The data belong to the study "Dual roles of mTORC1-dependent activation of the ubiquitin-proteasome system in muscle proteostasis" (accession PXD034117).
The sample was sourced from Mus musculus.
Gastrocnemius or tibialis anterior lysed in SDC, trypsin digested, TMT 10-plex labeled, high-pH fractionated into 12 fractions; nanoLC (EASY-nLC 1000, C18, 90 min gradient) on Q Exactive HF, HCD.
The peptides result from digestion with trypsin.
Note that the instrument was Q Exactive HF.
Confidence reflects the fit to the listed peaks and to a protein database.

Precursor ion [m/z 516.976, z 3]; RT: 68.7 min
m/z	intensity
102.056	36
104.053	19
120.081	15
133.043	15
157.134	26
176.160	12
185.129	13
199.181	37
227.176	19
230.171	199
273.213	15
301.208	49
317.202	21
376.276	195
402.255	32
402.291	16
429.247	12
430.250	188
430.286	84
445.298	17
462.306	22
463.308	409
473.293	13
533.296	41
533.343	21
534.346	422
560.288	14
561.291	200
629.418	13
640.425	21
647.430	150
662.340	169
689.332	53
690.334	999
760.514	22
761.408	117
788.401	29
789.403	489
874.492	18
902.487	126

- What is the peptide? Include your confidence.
  [TMT6plex]-AEMEVLLASK[TMT6plex]
ID confidence: high

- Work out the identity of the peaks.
  102.056 [imm E] | 104.053 [imm M] | 157.134 [int(LA-CO)] | 185.129 [int(LA)] | 199.181 [int(LL-CO)] | 227.176 [int(LL)] | 230.171 [tag ion] | 273.213 [a1] | 301.208 [b1] | 376.276 [y1] | 402.255 [a2] | 430.250 [b2] | 445.298 [y2-H2O] | 463.308 [y2] | 533.296 [a3] | 534.346 [y3] | 561.291 [b3] | 629.418 [y4-H2O] | 647.430 [y4] | 662.340 [a4] | 690.334 [b4] | 760.514 [y5] | 761.408 [a5] | 789.403 [b5] | 874.492 [a6] | 902.487 [b6]

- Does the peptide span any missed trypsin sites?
  Zero missed sites.